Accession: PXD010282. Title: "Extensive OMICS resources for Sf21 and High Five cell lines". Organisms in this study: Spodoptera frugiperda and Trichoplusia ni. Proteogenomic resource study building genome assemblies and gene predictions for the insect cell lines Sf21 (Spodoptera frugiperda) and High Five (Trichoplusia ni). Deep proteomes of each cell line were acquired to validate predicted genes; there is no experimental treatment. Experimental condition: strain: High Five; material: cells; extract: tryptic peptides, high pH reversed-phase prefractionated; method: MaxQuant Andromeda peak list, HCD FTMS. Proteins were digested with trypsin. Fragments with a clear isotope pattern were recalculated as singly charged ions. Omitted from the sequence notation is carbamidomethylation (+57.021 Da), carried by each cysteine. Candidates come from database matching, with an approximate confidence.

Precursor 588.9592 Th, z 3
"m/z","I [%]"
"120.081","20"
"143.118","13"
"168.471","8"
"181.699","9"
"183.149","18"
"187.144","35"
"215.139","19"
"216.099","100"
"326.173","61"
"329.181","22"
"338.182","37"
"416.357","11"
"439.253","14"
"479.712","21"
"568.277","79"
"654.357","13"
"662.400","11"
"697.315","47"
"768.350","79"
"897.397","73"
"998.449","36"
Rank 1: TNLPIDLTEAETEYR
ID confidence: very high
Molecular formula: C76H121N19O29
Cleavages seen: 9 of 14
Observed mass: 1763.856 Da
Order not fixed by the main ion series: T1-N2, P4-D6, T12-E13, Y14-R15
Peak assignments: b2 = 216.10; y4 = 568.28; y6 = 768.35; y7 = 897.40; internal-PID = 326.17; y5 = 697.32; y2 = 338.18; y8 = 998.45; internal-LT-CO = 187.14; b3 = 329.18; internal-LT = 215.14; internal-LPID = 439.25; b6 = 654.36